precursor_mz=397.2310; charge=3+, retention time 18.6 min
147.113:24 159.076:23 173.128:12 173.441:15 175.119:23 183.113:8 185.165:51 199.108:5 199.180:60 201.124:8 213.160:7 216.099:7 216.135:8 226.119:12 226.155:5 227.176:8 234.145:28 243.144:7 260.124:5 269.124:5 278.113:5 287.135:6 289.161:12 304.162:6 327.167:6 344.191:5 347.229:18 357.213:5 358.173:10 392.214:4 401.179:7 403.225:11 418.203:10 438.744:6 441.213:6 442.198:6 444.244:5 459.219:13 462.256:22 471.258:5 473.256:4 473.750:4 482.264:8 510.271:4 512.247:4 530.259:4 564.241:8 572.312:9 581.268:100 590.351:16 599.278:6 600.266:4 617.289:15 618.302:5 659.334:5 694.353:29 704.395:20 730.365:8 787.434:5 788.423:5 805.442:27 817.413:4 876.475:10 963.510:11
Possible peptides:
- IISATNKDLSK - near certain, 99%
Modified residues: none | Monoisotopic mass: 1188.6714 Da | Error: -0.2 ppm | Bonds covered: 9 of 10 | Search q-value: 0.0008 | Protein's organism: Clostridioides difficile | Residues whose order the peaks leave open: none
Fragment assignments: y1 at 147.113; a2 at 199.180; y2-H2O at 216.135; b2 at 227.176; y2 at 234.145; internal SAT at 260.124; internal ATN-H2O at 269.124; internal ATN at 287.135; y6-NH3++ at 344.191; y3 at 347.229; internal KDL at 357.213; internal NKD at 358.173; y7++ at 403.225; y8++ at 438.744; y4-H2O at 444.244; internal TNKD at 459.219; y4 at 462.256; internal NKDL at 471.258; y9-H2O++ at 473.256; y9-NH3++ at 473.750; y9++ at 482.264; y5 at 590.351; y6 at 704.395; y7-H2O at 787.434; y7-NH3 at 788.423; y7 at 805.442; y8 at 876.475; y9 at 963.510

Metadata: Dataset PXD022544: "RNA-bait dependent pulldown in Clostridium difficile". Biological source: Clostridioides difficile 630. Experimental condition: strain: 630; material: cell lysate; extract: RNA-bait pull-down eluate (streptavidin beads). Protease used: trypsin. Mass spectrometer: Orbitrap Fusion. Fragmentation method: HCD.